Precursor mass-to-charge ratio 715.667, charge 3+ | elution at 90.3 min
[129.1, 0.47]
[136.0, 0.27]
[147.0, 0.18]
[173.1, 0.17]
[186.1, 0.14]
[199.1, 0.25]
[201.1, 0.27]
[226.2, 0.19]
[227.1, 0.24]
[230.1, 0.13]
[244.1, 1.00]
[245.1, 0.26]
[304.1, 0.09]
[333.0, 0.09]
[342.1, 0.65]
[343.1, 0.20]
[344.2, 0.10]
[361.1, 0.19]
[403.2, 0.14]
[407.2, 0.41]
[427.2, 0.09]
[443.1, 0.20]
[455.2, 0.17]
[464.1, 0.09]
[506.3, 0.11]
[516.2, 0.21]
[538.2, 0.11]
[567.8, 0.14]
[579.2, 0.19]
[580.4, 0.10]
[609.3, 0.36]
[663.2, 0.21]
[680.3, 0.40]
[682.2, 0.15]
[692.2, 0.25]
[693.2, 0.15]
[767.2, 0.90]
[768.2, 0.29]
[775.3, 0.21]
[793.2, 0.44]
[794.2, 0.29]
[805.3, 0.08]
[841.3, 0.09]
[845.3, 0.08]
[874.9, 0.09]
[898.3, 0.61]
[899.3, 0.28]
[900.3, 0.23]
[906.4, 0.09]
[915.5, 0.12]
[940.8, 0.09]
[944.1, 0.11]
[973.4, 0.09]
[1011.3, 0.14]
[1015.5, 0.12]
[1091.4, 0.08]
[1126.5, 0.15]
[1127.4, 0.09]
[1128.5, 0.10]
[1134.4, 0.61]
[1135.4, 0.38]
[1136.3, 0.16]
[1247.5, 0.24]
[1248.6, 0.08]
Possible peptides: {"GKYDDITPEDIMSAAMYPK": "firm"}
Chemical formula: C94H145N21O32S2
Matched intensity: 62%
Bonds covered: 15 of 18
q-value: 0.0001
Protein: Pyruvate carboxylase (pc.L, A0A974D4L2)
Protein positions: 996-1014
Observed mass: 2143.979 Da
Order not fixed by the main ion series: G1-K2, Y3-D4, P8-E9
Peak annotations: 129.1 -> y1-H2O, 136.0 -> immonium Y, 147.0 -> y1, 186.1 -> b2, 244.1 -> y2, 407.2 -> y3, 464.1 -> b4, 506.3 -> y9^2, 538.2 -> y4, 567.8 -> b10^2, 579.2 -> b5, 609.3 -> y5, 663.2 -> y6-NH3, 680.3 -> y6, 692.2 -> b6, 693.2 -> b6 isotope, 767.2 -> y7, 768.2 -> y7 isotope, 793.2 -> b7, 794.2 -> b7 isotope, 841.3 -> y15^2, 898.3 -> y8, 899.3 -> y8 isotope, 1011.3 -> y9, 1126.5 -> y10, 1127.4 -> y10 isotope, 1134.4 -> b10, 1135.4 -> b10 isotope, 1247.5 -> b11, 1248.6 -> b11 isotope

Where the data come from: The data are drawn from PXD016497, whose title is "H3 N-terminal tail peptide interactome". The sample was obtained from Xenopus laevis. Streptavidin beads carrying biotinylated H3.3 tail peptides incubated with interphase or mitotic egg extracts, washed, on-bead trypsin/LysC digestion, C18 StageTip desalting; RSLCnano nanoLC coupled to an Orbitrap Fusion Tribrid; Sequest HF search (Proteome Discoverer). Conditions of this sample: material: egg extract; extract: biotinylated H3.3 N-terminal tail peptide pull-down, streptavidin beads. Digestion of the proteins employed trypsin. Spectra were acquired by HCD fragmentation. Expect fragment mass errors of up to 0.5 m/z.